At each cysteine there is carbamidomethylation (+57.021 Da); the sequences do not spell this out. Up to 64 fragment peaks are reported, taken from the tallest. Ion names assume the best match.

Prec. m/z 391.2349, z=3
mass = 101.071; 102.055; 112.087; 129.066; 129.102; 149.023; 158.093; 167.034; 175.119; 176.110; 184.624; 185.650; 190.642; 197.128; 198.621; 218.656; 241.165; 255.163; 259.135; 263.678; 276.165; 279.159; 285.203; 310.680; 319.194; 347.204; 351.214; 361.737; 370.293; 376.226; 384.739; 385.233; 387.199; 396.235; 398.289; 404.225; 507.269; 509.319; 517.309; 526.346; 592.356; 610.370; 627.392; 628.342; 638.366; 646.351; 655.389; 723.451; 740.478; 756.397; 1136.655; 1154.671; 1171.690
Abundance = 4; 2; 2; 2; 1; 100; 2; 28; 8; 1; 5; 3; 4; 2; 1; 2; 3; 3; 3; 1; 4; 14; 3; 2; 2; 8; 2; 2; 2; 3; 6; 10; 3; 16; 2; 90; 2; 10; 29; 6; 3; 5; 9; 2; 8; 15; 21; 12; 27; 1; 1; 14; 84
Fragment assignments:
175.119 y1
276.165 y2
347.204 y3
404.225 y4
517.309 y5
646.351 y6
285.203 b2
398.289 b3
526.346 b4
263.678 b4 2+
655.389 b5
384.739 b6 2+
158.093 y1-NH3
387.199 y4-NH3
628.342 y6-H2O
756.397 y7-H2O
190.642 b3-H2O 2+
509.319 b4-NH3
255.163 b4-NH3 2+
638.366 b5-NH3
319.194 b5-H2O 2+
376.226 b6-NH3 2+
370.293 a3
627.392 a5
385.233 p-H2O 3+
1171.690 p
129.066 internal GA
101.071 imm. Q
102.055 imm. E
112.087 imm. R-NH3
ID: RKLQELGATR
Reliability: almost certain, 99%
Not ruled out: nothing close
Theoretical neutral mass: 1170.6833 Da
Precursor error: -0.4 ppm
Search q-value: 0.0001
From protein: Large ribosomal subunit protein uL18 (rplR, P0C020)
Species: Escherichia coli
Order taken from the database: R1-K2

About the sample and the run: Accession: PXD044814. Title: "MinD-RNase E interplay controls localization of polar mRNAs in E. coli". The sample originates from Escherichia coli. The study asks which proteins localize E. coli mRNAs to the cell poles. Polar transcripts tagged with MS2 binding sites, or an untagged binding-site control, were expressed in a minicell-producing strain. Proteins bound to MS2-GFP were pulled down from purified minicells with anti-GFP and identified by LC-MS/MS. Experimental condition: strain: chi1488 (minicell-producing); material: minicells (cell poles); extract: anti-GFP pull-down of MS2-GFP-bound RNA, on-bead tryptic digest. Proteolysis: trypsin. The data come from Q Exactive Plus. Fragment peaks have been charge-reduced to 1+ wherever their charge could be determined.